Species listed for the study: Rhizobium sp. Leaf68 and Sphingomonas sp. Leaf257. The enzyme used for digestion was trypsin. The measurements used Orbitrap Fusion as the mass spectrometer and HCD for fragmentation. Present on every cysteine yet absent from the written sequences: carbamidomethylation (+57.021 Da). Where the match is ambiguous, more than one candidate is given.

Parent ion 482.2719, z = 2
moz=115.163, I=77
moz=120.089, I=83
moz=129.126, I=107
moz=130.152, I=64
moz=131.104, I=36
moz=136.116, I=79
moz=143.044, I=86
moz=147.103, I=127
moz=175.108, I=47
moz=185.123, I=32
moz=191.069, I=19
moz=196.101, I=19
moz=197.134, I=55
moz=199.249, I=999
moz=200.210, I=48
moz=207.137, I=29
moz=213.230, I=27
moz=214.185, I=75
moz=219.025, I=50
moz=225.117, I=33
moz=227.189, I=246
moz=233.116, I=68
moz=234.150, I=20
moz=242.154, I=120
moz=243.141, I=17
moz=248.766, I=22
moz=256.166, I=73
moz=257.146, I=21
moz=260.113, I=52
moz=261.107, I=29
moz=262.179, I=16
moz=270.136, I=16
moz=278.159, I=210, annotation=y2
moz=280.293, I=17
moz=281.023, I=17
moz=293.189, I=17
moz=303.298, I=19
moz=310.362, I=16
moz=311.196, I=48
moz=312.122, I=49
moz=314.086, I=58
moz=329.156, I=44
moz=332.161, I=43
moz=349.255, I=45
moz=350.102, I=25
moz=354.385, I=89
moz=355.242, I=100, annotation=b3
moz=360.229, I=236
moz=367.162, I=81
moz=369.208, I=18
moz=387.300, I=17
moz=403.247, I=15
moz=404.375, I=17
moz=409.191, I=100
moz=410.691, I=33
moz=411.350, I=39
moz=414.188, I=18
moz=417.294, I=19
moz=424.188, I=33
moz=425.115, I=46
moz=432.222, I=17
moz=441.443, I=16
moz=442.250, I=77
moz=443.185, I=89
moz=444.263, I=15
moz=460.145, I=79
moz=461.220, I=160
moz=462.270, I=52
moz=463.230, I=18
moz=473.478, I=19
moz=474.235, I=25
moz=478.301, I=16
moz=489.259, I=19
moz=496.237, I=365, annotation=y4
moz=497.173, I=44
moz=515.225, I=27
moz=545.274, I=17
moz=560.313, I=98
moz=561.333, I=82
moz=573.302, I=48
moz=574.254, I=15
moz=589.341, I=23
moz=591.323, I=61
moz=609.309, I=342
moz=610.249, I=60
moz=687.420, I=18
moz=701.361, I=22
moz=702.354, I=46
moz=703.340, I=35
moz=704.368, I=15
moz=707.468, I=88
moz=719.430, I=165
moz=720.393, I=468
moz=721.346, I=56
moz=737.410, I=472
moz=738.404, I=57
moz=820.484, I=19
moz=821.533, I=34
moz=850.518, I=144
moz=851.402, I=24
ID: LLQISMMK
Match confidence: 0.90
Calculated mass: 962.5293 Da
Error: -0.1 ppm
Matched intensity: 9%
Cleavages seen: 3 of 7
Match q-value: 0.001
Stretches of unproven order: L1-Q3, S5-M6, M7-K8